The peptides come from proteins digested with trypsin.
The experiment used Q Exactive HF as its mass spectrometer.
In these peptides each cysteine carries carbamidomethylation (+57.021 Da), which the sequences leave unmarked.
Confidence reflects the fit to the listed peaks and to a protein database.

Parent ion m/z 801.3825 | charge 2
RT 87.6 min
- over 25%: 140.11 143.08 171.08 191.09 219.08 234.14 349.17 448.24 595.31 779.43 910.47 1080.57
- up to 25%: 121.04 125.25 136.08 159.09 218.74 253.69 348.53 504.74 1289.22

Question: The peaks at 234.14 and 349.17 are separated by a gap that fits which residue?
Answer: The gap is 115.03, which matches aspartate (D), residue mass 115.03.

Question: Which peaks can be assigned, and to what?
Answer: 234.14: y2 +SK; 349.17: y3 +D; 448.24: y4 +V; 595.31: y5 +F; 779.43: y6 +K(+56.03); 910.47: y7 +M; 1080.57: y9 +GL; 219.08: b2 +SM; 191.09: a2

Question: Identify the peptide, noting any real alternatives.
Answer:
  SMSTDGLMK(+56.03)FVDSK (strong, 90%)

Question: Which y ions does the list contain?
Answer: y2, y3, y4, y5, y6, y7 and y9.

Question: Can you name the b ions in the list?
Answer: b2.